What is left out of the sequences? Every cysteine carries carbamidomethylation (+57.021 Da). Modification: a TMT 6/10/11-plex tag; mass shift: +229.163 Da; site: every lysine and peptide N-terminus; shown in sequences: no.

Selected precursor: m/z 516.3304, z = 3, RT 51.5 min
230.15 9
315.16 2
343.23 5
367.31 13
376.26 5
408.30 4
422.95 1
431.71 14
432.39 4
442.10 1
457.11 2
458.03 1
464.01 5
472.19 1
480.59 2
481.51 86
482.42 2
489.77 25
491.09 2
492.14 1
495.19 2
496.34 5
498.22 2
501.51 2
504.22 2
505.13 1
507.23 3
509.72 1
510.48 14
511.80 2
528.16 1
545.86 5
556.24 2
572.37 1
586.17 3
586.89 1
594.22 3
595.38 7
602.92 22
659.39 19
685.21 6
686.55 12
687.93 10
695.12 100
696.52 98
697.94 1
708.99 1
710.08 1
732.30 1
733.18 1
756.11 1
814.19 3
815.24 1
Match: LNVEEKK
Chance of being right: 90%
Runners-up: LNDLEKK (5%)
The fragments do not clearly separate these candidates.
Precursor mass error: -0.3 ppm; Intensity explained: 19%; Backbone bonds with an ion: 6 of 6; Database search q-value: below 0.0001; Order taken from the database: none
Fragment ions (first sequence): 376.26 (y1), 367.31 (y2^2), 431.71 (y3^2), 496.34 (y4^2), 545.86 (y5^2), 602.92 (y6^2), 457.11 (b2), 685.21 (b4), 814.19 (b5), 586.17 (b6^2), 315.16 (a1), 510.48 (precursor-H2O^3), 815.24 (b5 iso1)

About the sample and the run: organism=Mus musculus. The digestion used trypsin. How were the ions fragmented? By CID. Fragments were measured at unit resolution, so match them within 0.5 m/z.